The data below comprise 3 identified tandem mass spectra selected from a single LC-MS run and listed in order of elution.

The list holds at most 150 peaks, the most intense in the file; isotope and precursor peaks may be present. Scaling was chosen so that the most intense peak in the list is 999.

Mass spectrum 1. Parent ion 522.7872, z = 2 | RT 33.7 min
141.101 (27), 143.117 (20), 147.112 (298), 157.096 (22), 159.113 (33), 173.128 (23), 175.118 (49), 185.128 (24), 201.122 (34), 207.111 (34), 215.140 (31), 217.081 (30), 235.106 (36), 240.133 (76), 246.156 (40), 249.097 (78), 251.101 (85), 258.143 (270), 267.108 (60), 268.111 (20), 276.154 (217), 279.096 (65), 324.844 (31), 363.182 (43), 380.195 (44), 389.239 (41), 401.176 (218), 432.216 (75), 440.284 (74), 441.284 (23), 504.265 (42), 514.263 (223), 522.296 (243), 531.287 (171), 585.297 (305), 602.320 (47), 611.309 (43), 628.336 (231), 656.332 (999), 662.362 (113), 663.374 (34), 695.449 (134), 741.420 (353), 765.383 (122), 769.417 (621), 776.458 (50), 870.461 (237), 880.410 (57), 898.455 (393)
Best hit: REDLAALEK
Est. probability: 99%
Alternative assignments: n/a
Measured neutral mass: 1043.560 Da
Annotated peaks:
* 147.112 = y1
* 185.128 = int LA
* 258.143 = y2-H2O
* 276.154 = y2
* 389.239 = y3
* 401.176 = b3
* 514.263 = b4
* 585.297 = b5
* 628.336 = a6
* 656.332 = b6
* 741.420 = a7
* 769.417 = b7
* 870.461 = y8-H2O
* 898.455 = b8

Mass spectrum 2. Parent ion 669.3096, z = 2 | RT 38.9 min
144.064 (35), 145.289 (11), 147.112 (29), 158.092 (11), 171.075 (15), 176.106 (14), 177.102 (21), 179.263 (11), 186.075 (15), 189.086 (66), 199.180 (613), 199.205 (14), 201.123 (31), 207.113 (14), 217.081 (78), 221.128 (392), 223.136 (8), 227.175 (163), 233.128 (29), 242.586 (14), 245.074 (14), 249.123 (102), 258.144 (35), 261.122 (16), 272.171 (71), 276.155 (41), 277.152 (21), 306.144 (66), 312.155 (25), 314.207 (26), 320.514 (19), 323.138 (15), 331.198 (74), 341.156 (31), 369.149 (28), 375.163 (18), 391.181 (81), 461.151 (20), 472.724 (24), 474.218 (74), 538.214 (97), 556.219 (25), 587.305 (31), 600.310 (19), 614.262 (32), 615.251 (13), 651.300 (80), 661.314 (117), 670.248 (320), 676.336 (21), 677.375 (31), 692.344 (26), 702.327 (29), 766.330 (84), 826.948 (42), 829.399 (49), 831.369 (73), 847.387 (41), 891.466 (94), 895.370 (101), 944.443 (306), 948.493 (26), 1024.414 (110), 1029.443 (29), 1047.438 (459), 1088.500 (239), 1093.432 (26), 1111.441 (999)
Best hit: TFGSPWSNEPSK isolated at M+1
Est. probability: 90%
Alternative assignments: n/a
Measured neutral mass: 1336.605 Da (M+1 peak)
Annotated peaks:
* 147.112 = y1
* 221.128 = a2
* 249.123 = b2
* 306.144 = b3
* 331.198 = y3
* 375.163 = b4-H2O
* 472.724 = y8++
* 661.314 = y6
* 847.387 = y7
* 944.443 = y8
* 1088.500 = y10

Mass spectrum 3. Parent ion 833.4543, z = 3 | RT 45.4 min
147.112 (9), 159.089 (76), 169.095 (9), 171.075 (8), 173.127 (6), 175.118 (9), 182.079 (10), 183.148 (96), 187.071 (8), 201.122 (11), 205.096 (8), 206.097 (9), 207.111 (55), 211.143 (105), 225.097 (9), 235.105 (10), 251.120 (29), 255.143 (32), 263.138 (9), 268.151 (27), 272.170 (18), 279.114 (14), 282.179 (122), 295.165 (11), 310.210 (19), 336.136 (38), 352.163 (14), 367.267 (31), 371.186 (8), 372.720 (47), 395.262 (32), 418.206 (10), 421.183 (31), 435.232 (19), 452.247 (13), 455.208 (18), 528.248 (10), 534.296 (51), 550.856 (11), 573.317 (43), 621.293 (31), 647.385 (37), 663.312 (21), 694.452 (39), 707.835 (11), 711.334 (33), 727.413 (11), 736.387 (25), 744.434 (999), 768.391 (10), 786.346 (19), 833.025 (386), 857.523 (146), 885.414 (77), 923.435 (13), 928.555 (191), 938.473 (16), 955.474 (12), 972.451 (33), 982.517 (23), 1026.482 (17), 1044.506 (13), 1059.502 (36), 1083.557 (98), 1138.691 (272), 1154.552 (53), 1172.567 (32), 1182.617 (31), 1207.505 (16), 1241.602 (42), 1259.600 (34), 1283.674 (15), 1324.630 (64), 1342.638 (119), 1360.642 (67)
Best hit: SFWIN(deam)HVSSLSTPLAIPLVYPR
Est. probability: 95%
Alternative assignments: n/a
Measured neutral mass: 2497.341 Da
Annotated peaks:
* 159.089 = W immonium
* 173.127 = int SL-CO
* 175.118 = y1
* 183.148 = int PL-CO
* 201.122 = int SL
* 207.111 = a2
* 211.143 = int PL
* 235.105 = b2
* 255.143 = y2-NH3
* 263.138 = int VY
* 272.170 = y2
* 282.179 = int PLA
* 310.210 = int PLV
* 372.720 = y6++
* 395.262 = int PLAI
* 418.206 = y3-NH3
* 421.183 = b3
* 435.232 = y3
* 534.296 = y4
* 621.293 = b11-H2O++
* 647.385 = y5
* 727.413 = y6-NH3
* 744.434 = y6
* 786.346 = b6
* 857.523 = y7
* 885.414 = b7
* 928.555 = y8
* 972.451 = b8
* 1138.691 = y10
* 1154.552 = b10-H2O
* 1172.567 = b10
* 1241.602 = b11-H2O
* 1259.600 = b11
* 1342.638 = b12-H2O
* 1360.642 = b12

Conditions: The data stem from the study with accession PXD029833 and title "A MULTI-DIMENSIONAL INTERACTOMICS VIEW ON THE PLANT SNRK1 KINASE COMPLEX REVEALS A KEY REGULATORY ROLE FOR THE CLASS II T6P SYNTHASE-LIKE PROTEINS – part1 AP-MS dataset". Sample species: Arabidopsis thaliana. Digestion of the proteins employed trypsin.